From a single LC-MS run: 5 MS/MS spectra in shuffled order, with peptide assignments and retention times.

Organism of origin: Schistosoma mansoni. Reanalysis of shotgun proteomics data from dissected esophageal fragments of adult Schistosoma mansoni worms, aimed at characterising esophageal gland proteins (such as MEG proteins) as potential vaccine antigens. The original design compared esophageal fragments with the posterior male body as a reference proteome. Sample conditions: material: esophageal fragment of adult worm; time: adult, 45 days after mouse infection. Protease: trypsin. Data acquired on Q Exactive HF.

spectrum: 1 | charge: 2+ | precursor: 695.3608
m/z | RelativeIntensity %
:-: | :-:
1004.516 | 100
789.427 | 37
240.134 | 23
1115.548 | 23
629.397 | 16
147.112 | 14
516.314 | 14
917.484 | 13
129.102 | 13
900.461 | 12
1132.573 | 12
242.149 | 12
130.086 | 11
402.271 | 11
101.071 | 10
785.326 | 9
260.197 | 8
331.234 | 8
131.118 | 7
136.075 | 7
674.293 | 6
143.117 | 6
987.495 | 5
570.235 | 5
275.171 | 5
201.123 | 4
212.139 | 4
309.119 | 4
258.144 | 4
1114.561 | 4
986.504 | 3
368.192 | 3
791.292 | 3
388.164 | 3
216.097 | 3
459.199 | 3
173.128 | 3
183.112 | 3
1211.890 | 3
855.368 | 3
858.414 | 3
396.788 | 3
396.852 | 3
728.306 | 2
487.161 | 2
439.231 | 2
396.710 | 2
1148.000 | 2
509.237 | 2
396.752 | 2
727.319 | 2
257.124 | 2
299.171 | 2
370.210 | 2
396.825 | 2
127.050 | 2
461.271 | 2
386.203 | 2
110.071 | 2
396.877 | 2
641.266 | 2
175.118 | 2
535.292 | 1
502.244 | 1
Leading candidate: GSLQSQC[+57.0215]LNAALK
ID confidence: high
Assignments:
mz,ion
147.112,y1
260.197,y2
331.234,y3
402.271,y4
516.314,y5
629.397,y6
789.427,y7
917.484,y8
1004.516,y9
1132.573,y10
258.144,b3
386.203,b4
129.102,y1-H2O
130.086,y1-NH3
900.461,y8-NH3
986.504,y9-H2O
987.495,y9-NH3
1114.561,y10-H2O
1115.548,y10-NH3
127.050,b2-H2O
240.134,b3-H2O
368.192,b4-H2O
173.128,int(SL-CO)
183.112,int(SL-H2O)
201.123,int(SL)
216.097,int(QS)
242.149,int(LQ)
257.124,int(NAA)
299.171,int(LNA)
370.210,int(LNAA)
388.164,int(C[+57.0215]LN)
459.199,int(C[+57.0215]LNA)
101.071,Imm-Q
RT (min): 40.3

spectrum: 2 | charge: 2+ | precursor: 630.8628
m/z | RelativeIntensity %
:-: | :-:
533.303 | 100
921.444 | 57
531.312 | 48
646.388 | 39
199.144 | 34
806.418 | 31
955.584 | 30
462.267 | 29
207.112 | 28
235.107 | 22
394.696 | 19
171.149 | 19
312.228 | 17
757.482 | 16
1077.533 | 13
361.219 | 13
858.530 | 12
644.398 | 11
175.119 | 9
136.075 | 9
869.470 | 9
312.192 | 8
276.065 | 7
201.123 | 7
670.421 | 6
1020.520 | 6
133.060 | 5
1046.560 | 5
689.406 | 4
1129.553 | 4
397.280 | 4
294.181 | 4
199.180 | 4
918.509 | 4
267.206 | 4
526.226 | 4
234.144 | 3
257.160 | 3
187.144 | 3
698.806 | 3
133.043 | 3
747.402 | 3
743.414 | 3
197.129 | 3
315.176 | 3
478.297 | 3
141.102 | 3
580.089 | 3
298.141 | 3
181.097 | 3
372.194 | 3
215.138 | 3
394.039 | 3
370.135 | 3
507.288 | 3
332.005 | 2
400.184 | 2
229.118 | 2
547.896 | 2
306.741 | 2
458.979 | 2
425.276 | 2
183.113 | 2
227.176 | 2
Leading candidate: SFAPTLIPSISK
ID confidence: high
Assignments:
mz,ion
234.144,y2
531.312,y5
644.398,y6
757.482,y7
858.530,y8
955.584,y9
478.297,y9++
235.107,b2
207.112,a2
294.181,int(PTL-H2O)
312.192,int(PTL)
425.276,int(PTLI)
Another precursor seems to contribute: VVILGGGDTGVDC[+57.0215]IATSVR (3+, m/z 630.33): y1 175.119, b2 199.144, b3 312.228, y3 361.219, y4 462.267, y5 533.303, y6 646.388, y7 806.418, b10 869.470, y8 921.444, y9 1020.520, y10 1077.533
RT (min): 59.8

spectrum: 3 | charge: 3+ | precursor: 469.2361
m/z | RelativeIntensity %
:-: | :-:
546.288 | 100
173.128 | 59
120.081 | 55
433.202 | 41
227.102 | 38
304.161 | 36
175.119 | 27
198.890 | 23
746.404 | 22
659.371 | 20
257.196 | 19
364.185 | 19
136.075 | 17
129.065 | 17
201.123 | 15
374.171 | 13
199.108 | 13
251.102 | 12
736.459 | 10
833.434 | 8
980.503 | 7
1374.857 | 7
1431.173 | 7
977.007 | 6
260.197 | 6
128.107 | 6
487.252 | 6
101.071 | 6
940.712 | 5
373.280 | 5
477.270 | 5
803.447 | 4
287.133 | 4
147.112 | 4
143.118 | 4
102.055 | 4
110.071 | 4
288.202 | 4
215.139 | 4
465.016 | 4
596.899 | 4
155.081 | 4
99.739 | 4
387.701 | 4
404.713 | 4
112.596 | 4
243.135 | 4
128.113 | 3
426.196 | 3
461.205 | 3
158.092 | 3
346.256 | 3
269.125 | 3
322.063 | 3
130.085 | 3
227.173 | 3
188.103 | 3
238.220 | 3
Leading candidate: AGAPEFSSILEER
ID confidence: high
Assignments:
mz,ion
175.119,y1
304.161,y2
433.202,y3
546.288,y4
659.371,y5
746.404,y6
833.434,y7
980.503,y8
129.065,b2
426.196,b5
158.092,y1-NH3
287.133,y2-NH3
101.071,a2
173.128,int(SI-CO)
199.108,int(PE-CO)
201.123,int(SI)
215.139,int(LE-CO)
227.102,int(PE)
227.173,int(IL)
243.135,int(LE)
374.171,int(PEF)
461.205,int(PEFS)
102.055,Imm-E
120.081,Imm-F
RT (min): 57.2

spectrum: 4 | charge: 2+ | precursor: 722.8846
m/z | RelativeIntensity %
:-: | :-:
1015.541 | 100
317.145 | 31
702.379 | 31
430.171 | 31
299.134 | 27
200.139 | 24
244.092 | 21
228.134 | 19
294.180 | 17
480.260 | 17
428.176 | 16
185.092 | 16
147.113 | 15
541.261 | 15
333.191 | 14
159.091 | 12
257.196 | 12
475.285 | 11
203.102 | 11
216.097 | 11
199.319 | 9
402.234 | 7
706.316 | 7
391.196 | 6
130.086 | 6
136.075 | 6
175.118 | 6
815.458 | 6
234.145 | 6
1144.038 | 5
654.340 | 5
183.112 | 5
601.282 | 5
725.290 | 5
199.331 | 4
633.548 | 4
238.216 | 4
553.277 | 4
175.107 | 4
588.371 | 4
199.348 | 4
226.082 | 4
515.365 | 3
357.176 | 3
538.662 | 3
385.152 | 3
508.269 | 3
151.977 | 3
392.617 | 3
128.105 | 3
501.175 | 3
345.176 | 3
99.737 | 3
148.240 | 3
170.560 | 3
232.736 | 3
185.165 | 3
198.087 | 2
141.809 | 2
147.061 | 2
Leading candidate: TTNIPSNEIIQSK
ID confidence: high
Assignments:
mz,ion
147.113,y1
234.145,y2
475.285,y4
588.371,y5
1015.541,y9
508.269,y9++
203.102,b2
317.145,b3
130.086,y1-NH3
345.176,y3-NH3
185.092,b2-H2O
299.134,b3-H2O
175.107,a2
357.176,int(NEI)
428.176,int(PSNE)
541.261,int(PSNEI)
RT (min): 39.0

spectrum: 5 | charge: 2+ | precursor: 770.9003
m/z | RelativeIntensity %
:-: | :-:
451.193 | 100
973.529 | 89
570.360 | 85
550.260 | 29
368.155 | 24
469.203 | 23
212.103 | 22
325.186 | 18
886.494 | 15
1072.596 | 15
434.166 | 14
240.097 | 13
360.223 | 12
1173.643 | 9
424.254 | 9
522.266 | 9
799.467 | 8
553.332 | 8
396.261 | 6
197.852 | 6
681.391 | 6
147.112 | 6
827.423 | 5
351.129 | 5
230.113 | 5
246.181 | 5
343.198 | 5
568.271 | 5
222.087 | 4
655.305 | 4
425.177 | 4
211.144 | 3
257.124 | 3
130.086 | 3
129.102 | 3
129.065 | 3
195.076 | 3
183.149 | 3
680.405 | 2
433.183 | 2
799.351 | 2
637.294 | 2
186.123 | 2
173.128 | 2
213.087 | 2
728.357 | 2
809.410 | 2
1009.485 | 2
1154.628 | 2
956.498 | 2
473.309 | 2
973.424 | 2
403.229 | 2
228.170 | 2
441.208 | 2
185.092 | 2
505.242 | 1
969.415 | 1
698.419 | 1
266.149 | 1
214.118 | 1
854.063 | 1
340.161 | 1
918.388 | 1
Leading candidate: [-17.0265]-QQQTVSSTQPLNVK
ID confidence: high
Assignments:
mz,ion
147.112,y1
246.181,y2
360.223,y3
473.309,y4
570.360,y5
698.419,y6
799.467,y7
886.494,y8
973.529,y9
1072.596,y10
1173.643,y11
240.097,b2
368.155,b3
469.203,b4
568.271,b5
655.305,b6
129.102,y1-H2O
130.086,y1-NH3
228.170,y2-H2O
343.198,y3-NH3
553.332,y5-NH3
681.391,y6-NH3
956.498,y9-NH3
222.087,b2-H2O
351.129,b3-NH3
451.193,b4-H2O
550.260,b5-H2O
637.294,b6-H2O
212.103,a2
340.161,a3
441.208,a4
183.149,int(PL-CO)
186.123,int(NV-CO)
211.144,int(PL)
214.118,int(NV)
230.113,int(QT)
257.124,int(QQ)
325.186,int(PLN)
424.254,int(PLNV)
RT (min): 43.3